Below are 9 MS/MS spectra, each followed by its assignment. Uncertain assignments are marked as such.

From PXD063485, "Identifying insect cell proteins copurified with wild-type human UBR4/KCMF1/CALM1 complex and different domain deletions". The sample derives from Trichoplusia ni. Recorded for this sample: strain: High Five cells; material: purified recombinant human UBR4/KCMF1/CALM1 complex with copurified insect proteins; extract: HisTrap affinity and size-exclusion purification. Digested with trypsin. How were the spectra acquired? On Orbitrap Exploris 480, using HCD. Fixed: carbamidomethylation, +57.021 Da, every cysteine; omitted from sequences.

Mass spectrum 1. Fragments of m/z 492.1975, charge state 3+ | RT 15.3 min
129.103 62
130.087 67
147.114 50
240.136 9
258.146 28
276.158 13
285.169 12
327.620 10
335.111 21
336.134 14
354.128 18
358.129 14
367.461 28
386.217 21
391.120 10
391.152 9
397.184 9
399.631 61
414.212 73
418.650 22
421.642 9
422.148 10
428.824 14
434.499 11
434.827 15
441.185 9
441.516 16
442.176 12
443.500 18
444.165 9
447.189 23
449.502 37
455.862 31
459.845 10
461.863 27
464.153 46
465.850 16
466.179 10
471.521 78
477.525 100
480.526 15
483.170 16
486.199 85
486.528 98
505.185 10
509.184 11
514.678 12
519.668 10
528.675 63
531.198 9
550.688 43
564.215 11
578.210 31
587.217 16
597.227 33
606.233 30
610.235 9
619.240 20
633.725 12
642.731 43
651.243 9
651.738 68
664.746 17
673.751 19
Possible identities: {"RAGECTEEEVEK, carrying a calcium ion in place of two protons (+37.947 Da) at an undetermined site": "probable"}
Matched peaks: 129.103 is y1-H2O, 130.087 is y1-NH3, 147.114 is y1, 258.146 is y2-H2O, 276.158 is y2, 285.169 is b3, 327.620 is y5-NH3++, 336.134 is y5++, 386.217 is a4, 397.184 is b4-NH3, 414.212 is b4, 442.176 is y7-H2O++, 486.199 is precursor-H2O+++, 486.528 is precursor-NH3+++, 531.198 is y8++, 550.688 is b9++, 664.746 is b11++

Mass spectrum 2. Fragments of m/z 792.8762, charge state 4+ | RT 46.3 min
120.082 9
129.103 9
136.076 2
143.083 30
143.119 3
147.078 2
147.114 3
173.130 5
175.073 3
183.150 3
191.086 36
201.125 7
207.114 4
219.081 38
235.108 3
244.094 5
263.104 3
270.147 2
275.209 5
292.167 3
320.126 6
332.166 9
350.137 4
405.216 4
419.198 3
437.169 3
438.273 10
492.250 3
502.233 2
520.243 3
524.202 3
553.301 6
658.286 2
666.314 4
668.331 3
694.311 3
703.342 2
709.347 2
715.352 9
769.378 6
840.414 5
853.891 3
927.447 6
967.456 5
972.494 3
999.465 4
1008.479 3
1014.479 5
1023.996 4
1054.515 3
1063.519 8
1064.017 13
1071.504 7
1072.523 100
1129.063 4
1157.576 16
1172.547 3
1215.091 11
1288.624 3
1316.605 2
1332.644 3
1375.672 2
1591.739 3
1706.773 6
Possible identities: {"SMISSSFN(+0.98)GLPLSRPNYGSTGSSATDDYKK": "confident"}
Calculated monoisotopic mass: 3167.4717 Da; Bond coverage: 22 of 29; Residues the ladder does not order: S1-M2, S13-Y17, G18-S19
Matched peaks: 120.082 is imm(F), 129.103 is y1-H2O, 136.076 is imm(Y), 147.078 is SS-CO internal, 147.114 is y1, 173.130 is IS-CO internal, 175.073 is SS internal, 191.086 is a2, 201.125 is IS internal, 207.114 is SF-CO internal, 219.081 is b2, 235.108 is SF internal, 263.104 is FN(+0.98) internal, 275.209 is y2, 292.167 is YK internal, 320.126 is FN(+0.98)G internal, 332.166 is b3, 350.137 is SFN(+0.98) internal, 419.198 is b4, 437.169 is SSFN(+0.98) internal, 438.273 is y3, 553.301 is y4, 668.331 is y5, 715.352 is y20+++, 769.378 is y6, 840.414 is y7, 927.447 is y8, 967.456 is y18++, 1014.479 is y9, 1023.996 is y19++, 1063.519 is y20-H2O++, 1064.017 is y20-NH3++, 1071.504 is y10, 1072.523 is y20++, 1129.063 is y21++, 1157.576 is y22++, 1172.547 is y11, 1215.091 is y23++, 1288.624 is y24++, 1316.605 is y13

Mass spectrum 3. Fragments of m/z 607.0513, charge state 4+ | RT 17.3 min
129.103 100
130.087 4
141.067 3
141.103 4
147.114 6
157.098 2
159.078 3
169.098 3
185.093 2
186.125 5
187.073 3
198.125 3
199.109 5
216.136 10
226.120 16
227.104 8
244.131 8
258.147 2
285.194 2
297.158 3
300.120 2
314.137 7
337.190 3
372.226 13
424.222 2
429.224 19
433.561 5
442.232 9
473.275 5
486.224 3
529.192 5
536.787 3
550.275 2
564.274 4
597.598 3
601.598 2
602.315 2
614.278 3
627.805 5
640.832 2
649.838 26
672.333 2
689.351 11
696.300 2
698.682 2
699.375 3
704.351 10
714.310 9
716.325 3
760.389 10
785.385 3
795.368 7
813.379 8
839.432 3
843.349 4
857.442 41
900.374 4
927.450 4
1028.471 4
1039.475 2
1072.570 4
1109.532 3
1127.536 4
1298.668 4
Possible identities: {"ADKPSDNDGKVPESKPASETPQK": "confident"}
Calculated monoisotopic mass: 2424.1769 Da; Bond coverage: 16 of 22; Peptide ends: one end was not made by the enzyme; Residues the ladder does not order: P4-D6, N7-D8, P12-E13, S14-K15, P21-Q22
Matched peaks: 129.103 is y1-H2O, 130.087 is y1-NH3, 141.103 is PA-CO internal, 147.114 is y1, 157.098 is PS-CO internal, 159.078 is a2, 169.098 is PA internal, 185.093 is PS internal, 186.125 is GK internal, 187.073 is b2, 198.125 is PQ-CO internal, 199.109 is TP internal, 216.136 is SK internal, 226.120 is PQ internal, 227.104 is PE internal, 244.131 is DK internal, 258.147 is y2-NH3, 285.194 is GKV internal, 297.158 is b3-H2O, 300.120 is PSD internal, 314.137 is PES internal, 372.226 is y3, 429.224 is y8++, 433.561 is y12+++, 442.232 is PESK internal, 473.275 is y4, 486.224 is PASET internal, 529.192 is PSDND internal, 536.787 is y10++, 564.274 is b11++, 602.315 is y5, 614.278 is b6, 640.832 is y12-H2O++, 649.838 is y12++, 689.351 is y6, 699.375 is y13++, 704.351 is y20+++, 760.389 is y7, 785.385 is y22+++, 839.432 is y8-H2O, 843.349 is b8, 857.442 is y8, 900.374 is b9, 1028.471 is b10, 1072.570 is y10, 1109.532 is b11-H2O, 1127.536 is b11, 1298.668 is y12

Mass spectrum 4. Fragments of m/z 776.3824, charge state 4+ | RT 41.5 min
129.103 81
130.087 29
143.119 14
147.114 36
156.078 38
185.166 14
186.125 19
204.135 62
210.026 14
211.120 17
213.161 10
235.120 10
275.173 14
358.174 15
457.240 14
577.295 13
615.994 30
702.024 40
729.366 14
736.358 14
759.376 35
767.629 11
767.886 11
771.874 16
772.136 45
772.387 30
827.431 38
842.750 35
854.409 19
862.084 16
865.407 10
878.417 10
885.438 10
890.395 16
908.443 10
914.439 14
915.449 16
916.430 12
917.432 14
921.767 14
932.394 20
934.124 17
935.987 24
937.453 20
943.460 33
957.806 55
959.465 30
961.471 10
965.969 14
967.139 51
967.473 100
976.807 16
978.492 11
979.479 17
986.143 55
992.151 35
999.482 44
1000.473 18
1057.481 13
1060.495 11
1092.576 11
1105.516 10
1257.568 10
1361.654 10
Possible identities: {"ARIELEN(+0.98)GDEEERFAAVVRPQDGASSAGK": "probable"}
Calculated monoisotopic mass: 3101.5014 Da; Bond coverage: 13 of 28; Residues the ladder does not order: A1-E4, L5-N7, G8-D9, E12-A16, V18-R19, P20-D22, G23-A24
Matched peaks: 129.103 is y1-H2O, 130.087 is y1-NH3, 147.114 is y1, 186.125 is y2-H2O, 204.135 is y2, 211.120 is b2-NH3, 275.173 is y3, 577.295 is y7, 615.994 is y18+++, 702.024 is y20+++, 729.366 is b19+++, 759.376 is y22+++, 772.136 is precursor-NH3++++, 772.387 is precursor-NH3++++ 13C, 827.431 is b7, 842.750 is b22+++, 878.417 is y25+++, 885.438 is b24+++, 914.439 is b25+++, 916.430 is b16++, 917.432 is y10, 943.460 is b26+++, 965.969 is b17++, 967.139 is b27+++, 967.473 is b27+++ 13C, 986.143 is b28+++, 999.482 is b9, 1257.568 is b11

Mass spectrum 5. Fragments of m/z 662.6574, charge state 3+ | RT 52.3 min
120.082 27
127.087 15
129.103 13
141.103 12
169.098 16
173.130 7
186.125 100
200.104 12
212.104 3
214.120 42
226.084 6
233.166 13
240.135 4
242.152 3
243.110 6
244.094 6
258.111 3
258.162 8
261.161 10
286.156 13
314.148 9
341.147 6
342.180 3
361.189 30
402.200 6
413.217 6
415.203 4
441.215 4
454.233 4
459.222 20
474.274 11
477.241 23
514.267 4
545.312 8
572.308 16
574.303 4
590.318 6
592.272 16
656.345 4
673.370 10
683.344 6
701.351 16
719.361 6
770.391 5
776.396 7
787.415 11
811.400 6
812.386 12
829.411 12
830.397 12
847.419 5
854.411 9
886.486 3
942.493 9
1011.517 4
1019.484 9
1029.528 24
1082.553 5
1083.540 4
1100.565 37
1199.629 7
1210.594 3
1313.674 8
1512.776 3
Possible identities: {"VWLDPNEINEIAN(+0.98)TNSR": "probable"}
Calculated monoisotopic mass: 1984.9490 Da; Bond coverage: 7 of 16; Residues the ladder does not order: V1-W2, L3-D4, P5-E7, N9-E10, I11-A12, T14-R17
Matched peaks: 258.162 is a2, 286.156 is b2, 477.241 is y4, 514.267 is b4, 592.272 is y5, 776.396 is y7, 854.411 is b7, 1019.484 is y9, 1210.594 is b10

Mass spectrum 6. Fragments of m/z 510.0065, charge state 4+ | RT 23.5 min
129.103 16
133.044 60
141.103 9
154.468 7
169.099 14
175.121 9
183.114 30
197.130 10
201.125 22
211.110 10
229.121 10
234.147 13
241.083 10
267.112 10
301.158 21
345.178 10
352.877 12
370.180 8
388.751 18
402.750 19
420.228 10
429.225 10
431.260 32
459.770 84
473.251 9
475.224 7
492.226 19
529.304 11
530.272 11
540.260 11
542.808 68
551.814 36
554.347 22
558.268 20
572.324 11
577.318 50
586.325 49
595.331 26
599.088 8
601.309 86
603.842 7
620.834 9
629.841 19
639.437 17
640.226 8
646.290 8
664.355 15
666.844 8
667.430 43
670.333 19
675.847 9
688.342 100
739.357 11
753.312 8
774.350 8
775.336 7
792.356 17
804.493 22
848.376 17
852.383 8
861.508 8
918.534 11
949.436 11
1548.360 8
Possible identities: {"RVLGQLHGGPSSCSATGT(-18.01)NR": "likely", "RVLGQLHGGPSSCSAT(-18.01)GTNR": "unlikely"}
Matched peaks for the leading candidate: 133.044 is imm(C(cam)), 175.121 is y1, 301.158 is y6++, 402.750 is b7++, 429.225 is y4, 431.260 is b8++, 459.770 is b9++, 530.272 is y5, 542.808 is b11-H2O++, 551.814 is b11++, 554.347 is b5, 586.325 is b12-H2O++, 595.331 is b12++, 601.309 is y6, 639.437 is a6, 667.430 is b6, 670.333 is y7-H2O, 688.342 is y7, 804.493 is b7, 848.376 is y8, 861.508 is b8, 918.534 is b9

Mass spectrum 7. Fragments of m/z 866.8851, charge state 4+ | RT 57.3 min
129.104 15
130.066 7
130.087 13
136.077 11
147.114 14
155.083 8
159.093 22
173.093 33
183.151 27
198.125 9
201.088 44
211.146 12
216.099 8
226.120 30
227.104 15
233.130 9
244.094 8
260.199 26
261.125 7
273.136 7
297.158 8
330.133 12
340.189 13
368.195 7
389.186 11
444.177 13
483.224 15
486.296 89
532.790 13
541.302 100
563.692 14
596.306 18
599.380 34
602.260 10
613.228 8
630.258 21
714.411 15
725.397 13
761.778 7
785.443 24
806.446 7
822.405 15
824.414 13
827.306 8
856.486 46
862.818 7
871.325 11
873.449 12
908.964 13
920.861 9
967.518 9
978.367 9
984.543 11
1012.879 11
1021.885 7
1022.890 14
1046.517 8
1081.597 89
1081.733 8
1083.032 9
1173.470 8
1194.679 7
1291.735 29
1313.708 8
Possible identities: {"AEENWNDENAEAGSMAVDSMPLPQAADIPEIK with a sodium ion in place of a proton (+21.982 Da); the site is not settled": "probable"}
Matched peaks: 129.104 is y1-H2O, 130.087 is y1-NH3, 147.114 is y1, 159.093 is imm(W), 173.093 is a2, 183.151 is PL-CO internal, 198.125 is PQ-CO internal, 201.088 is b2, 211.146 is PL internal, 216.099 is AGS internal, 226.120 is PQ internal, 227.104 is PE internal, 244.094 is EN internal, 260.199 is y2, 297.158 is PQA internal, 330.133 is b3, 340.189 is IPE internal, 368.195 is PQAA internal, 389.186 is SMAV internal, 444.177 is b4, 483.224 is PQAAD internal, 486.296 is y4, 532.790 is y10-NH3++, 541.302 is y10++, 596.306 is PQAADI internal, 599.380 is y5, 602.260 is a5, 613.228 is b5-NH3, 630.258 is b5, 714.411 is y6, 785.443 is y7, 856.486 is y8, 873.449 is y16++, 908.964 is y17++, 967.518 is y9-NH3, 984.543 is y9, 1046.517 is y20++, 1081.597 is y10, 1194.679 is y11, 1291.735 is y12

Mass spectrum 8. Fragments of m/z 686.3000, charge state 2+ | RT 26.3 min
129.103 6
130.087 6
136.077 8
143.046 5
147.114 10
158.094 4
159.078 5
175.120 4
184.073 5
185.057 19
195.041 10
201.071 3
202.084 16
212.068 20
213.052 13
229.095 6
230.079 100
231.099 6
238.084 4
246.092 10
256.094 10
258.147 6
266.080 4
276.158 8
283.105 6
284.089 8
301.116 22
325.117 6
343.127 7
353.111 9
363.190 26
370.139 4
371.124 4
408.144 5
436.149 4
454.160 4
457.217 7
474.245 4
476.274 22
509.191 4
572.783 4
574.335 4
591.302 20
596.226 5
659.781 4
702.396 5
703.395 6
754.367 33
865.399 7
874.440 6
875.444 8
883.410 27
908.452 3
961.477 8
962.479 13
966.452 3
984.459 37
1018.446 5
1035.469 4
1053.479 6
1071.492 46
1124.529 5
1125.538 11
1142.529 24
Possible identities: {"N(+0.98)NASTEYDLSEK": "likely", "NN(+0.98)ASTEYDLSEK": "unlikely"}
Matched peaks for the leading candidate: 129.103 is y1-H2O, 130.087 is y1-NH3, 136.077 is imm(Y), 147.114 is y1, 159.078 is AS internal, 202.084 is a2, 212.068 is b2-H2O, 213.052 is b2-NH3, 230.079 is b2, 231.099 is TE internal, 258.147 is y2-H2O, 276.158 is y2, 283.105 is b3-H2O, 284.089 is b3-NH3, 301.116 is b3, 363.190 is y3, 370.139 is b4-H2O, 371.124 is b4-NH3, 408.144 is EYD internal, 476.274 is y4, 509.191 is TEYD internal, 591.302 is y5, 754.367 is y6, 865.399 is y7-H2O, 883.410 is y7, 966.452 is y8-H2O, 984.459 is y8, 1053.479 is y9-H2O, 1071.492 is y9, 1142.529 is y10

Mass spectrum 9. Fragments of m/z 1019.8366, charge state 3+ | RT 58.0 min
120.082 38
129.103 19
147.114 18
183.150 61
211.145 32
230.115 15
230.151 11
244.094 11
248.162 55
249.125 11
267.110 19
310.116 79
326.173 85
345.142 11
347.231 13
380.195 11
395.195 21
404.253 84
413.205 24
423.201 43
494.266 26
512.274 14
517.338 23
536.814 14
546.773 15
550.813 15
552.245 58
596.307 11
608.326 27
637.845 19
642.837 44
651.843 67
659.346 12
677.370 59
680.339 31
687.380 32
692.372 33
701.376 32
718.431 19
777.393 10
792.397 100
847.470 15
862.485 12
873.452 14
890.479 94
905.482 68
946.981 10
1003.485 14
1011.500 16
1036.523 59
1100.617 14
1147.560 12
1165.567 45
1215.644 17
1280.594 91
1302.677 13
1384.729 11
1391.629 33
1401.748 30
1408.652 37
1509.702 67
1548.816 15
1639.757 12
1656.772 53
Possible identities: {"(+43.01)-EHLEKPIPIDSVFTQDEMIDCIGVTK": "probable"}
Calculated monoisotopic mass: 3056.4835 Da; Bond coverage: 24 of 25; Residues the ladder does not order: E1-H2
Matched peaks: 120.082 is imm(F), 129.103 is y1-H2O, 147.114 is y1, 183.150 is PI-CO internal, 211.145 is PI internal, 230.115 is TQ internal, 230.151 is y2-H2O, 244.094 is QD internal, 248.162 is y2, 249.125 is FT internal, 310.116 is b2, 326.173 is PID internal, 345.142 is TQD internal, 347.231 is y3, 380.195 is b6-H2O++, 404.253 is y4, 413.205 is PIDS internal, 423.201 is b3, 494.266 is b8++, 512.274 is PIDSV internal, 517.338 is y5, 550.813 is b9++, 552.245 is b4, 608.326 is b10++, 642.837 is b11-H2O++, 651.843 is b11++, 659.346 is PIDSVF internal, 677.370 is y6, 680.339 is b5, 692.372 is b12-H2O++, 701.376 is b12++, 777.393 is b6, 792.397 is y7, 862.485 is a7, 873.452 is b7-NH3, 890.479 is b7, 905.482 is y8, 946.981 is b16++, 1011.500 is b17++, 1036.523 is y9, 1100.617 is b9, 1147.560 is y10-H2O, 1165.567 is y10, 1215.644 is b10, 1280.594 is y11, 1302.677 is b11, 1384.729 is b12-NH3, 1391.629 is y12-NH3, 1401.748 is b12, 1408.652 is y12, 1509.702 is y13, 1548.816 is b13, 1639.757 is y14-NH3, 1656.772 is y14